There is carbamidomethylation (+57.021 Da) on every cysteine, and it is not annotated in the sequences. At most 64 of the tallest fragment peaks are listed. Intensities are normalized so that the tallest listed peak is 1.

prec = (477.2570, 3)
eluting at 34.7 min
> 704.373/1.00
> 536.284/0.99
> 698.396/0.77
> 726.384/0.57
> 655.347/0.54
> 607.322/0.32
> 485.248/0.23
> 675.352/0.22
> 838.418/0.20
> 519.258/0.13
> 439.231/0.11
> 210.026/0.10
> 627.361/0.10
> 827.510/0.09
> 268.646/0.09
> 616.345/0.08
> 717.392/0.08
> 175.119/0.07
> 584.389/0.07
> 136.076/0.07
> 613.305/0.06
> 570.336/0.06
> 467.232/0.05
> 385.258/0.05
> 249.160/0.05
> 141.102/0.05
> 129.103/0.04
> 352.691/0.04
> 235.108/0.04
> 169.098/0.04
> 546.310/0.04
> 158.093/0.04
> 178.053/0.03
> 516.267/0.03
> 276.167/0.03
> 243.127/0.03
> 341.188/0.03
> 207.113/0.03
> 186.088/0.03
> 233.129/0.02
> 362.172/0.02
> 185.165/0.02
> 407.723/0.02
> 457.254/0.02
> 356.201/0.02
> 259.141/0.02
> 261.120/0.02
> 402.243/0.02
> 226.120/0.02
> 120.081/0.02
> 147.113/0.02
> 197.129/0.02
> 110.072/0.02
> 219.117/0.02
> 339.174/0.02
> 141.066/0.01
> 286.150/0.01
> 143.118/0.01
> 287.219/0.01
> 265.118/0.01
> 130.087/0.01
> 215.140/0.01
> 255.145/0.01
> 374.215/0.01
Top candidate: ERAQLGAPAPYTR, 0.99
Mods: none
Calculated monoisotopic mass: 1428.7474 Da
Error: +1.3 ppm
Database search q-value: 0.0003
Protein: Cytochrome b-c1 complex subunit 7 (CHLRE_06g262700v5, A8HX89)
Protein positions: 107-119
Species: Chlamydomonas reinhardtii
Order not fixed by the main ion series: E1-R2, A3-Q4, L5-G6
Interpreted peaks:
ion	m/z
y1	175.119
y2	276.167
y3	439.231
y4	536.284
y4 2+	268.646
y5	607.322
y6	704.373
y6 2+	352.691
b2	286.150
b4	485.248
b4 2+	243.127
b6	655.347
b7	726.384
y1-NH3	158.093
y2-NH3	259.141
y4-NH3	519.258
b3-H2O	339.174
b4-H2O	467.232
a4	457.254
a6	627.361
a7	698.396
internal AP-CO	141.102
internal AP	169.098
internal GAP	226.120
internal YT	265.118
internal PYT	362.172
imm. Y	136.076

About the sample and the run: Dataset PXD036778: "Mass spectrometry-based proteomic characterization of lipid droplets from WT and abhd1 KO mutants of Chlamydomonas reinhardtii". The material is from Chlamydomonas reinhardtii. The sample: material: isolated lipid droplets; treatment: nitrogen starvation; genotype: abhd1-1 knockout. Digestion protease: trypsin. Which instrument? Q Exactive HF.